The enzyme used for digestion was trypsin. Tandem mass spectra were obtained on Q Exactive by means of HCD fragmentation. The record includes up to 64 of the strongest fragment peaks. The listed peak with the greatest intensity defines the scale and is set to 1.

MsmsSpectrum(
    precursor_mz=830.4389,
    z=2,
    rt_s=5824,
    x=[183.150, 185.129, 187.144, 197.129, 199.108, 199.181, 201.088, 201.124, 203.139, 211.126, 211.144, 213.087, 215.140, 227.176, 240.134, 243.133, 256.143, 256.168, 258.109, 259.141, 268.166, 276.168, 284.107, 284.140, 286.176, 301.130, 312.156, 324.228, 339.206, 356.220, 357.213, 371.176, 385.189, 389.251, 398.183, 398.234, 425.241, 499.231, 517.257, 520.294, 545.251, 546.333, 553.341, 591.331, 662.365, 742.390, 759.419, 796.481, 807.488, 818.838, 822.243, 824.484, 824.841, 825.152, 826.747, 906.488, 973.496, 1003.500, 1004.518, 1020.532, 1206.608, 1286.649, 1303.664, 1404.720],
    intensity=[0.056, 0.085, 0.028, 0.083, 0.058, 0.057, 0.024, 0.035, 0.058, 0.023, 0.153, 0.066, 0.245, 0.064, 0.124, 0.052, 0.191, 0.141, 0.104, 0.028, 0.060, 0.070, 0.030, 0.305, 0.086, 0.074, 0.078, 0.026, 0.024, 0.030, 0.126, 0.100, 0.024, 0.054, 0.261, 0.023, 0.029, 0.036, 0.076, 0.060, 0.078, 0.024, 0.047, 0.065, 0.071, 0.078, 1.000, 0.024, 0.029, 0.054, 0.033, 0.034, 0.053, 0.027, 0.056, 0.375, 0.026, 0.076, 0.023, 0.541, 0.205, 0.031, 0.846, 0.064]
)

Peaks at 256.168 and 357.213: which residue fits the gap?
The residue mass of threonine (T) is 101.048, which matches the gap of 101.045.

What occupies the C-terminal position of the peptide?
R, arginine.

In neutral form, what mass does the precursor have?
Take the m/z, subtract 1.00728, multiply what remains by 2, and you get 1658.863 Da.

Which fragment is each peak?
* 276.168 = y2 +TR
* 389.251 = y3 +I
* 520.294 = y4 +M
* 591.331 = y5 +A
* 662.365 = y6 +A
* 759.419 = y7 +P
* 906.488 = y8 +F
* 1020.532 = y9 +N
* 1206.608 = y10 +W
* 1303.664 = y11 +P
* 1404.720 = y12 +T
* 256.168 = b3 +AAI
* 357.213 = b4 +T
* 259.141 = y2-17
* 742.390 = y7-17
* 1003.500 = y9-17
* 1286.649 = y11-17
* 339.206 = b4-18
* 185.129 = AI internal
* 187.144 = IT-28 internal
* 197.129 = IT-18 internal
* 199.108 = TP internal
* 215.140 = IT internal
* 240.134 = PAA internal
* 256.143 = PW-28 internal
* 268.166 = AIT-18 internal
* 284.140 = PW internal
* 286.176 = AIT internal
* 301.130 = WN internal
* 371.176 = PAAM internal
* 385.189 = TPW internal
* 398.183 = PWN internal
* 499.231 = TPWN internal
* 545.251 = PWNF internal

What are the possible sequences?
AAITPWNFPAAMITR
Probability correct: 99%